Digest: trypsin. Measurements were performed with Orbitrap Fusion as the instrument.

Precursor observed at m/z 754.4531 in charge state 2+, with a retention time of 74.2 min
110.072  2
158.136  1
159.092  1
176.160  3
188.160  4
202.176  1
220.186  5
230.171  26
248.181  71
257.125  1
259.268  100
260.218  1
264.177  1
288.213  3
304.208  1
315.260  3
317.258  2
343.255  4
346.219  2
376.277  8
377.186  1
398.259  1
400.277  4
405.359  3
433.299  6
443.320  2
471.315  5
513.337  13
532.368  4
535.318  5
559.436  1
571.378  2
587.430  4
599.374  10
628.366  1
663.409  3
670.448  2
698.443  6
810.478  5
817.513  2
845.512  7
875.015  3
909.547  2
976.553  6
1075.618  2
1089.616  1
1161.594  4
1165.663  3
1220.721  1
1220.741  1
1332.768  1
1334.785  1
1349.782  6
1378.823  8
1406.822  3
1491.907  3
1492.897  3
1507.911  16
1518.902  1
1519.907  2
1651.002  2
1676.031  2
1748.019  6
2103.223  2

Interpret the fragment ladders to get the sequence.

The precursor ion (m/z 754.4531, charge 2+) has a neutral mass of 1506.892 Da.

y-ion ladder, read starting at the C-terminus, from H2O plus a proton (19.018):
y1 376.277: +357.259 = K(+229.16)
y2 433.299: +57.022 = G
y3 532.368: +99.069 = V
y4 663.409: +131.041 = M
y5 810.478: +147.069 = F
y6 909.547: +99.069 = V
y? 1165.663: +256.116 = tentatively Q + Q
Step from the last y ion to MH+: 342.24 = L/I with the terminal +229.16

From the N-terminus, the b series, with one proton (1.007) as its origin:
b1 343.255: +342.248 = L/I with the terminal +229.16
b2 400.277: +57.022 = G
b3 471.315: +71.038 = A
b4 599.374: +128.059 = Q
b5 698.443: +99.069 = V
b6 845.512: +147.069 = F
b7 976.553: +131.041 = M
b8 1075.618: +99.065 = V
Subtracting water and the last b ion from MH+: 414.27 = a gap, perhaps G + K(+229.16)

The matching sequence is [TMT6plex]-LGAQVFMVGK[TMT6plex], which has a calculated mass of 1506.900 Da. The ladders do not distinguish L from I.

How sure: 90%
Matched peaks:
- 376.277: y1
- 433.299: y2
- 532.368: y3
- 663.409: y4
- 810.478: y5
- 909.547: y6
- 1165.663: y9
- 343.255: b1
- 400.277: b2
- 471.315: b3
- 599.374: b4
- 698.443: b5
- 845.512: b6
- 976.553: b7
- 1075.618: b8
- 315.260: a1
- 443.320: a3
- 571.378: a4
- 670.448: a5
- 817.513: a6
- 1507.911: precursor
- 230.171: whole tag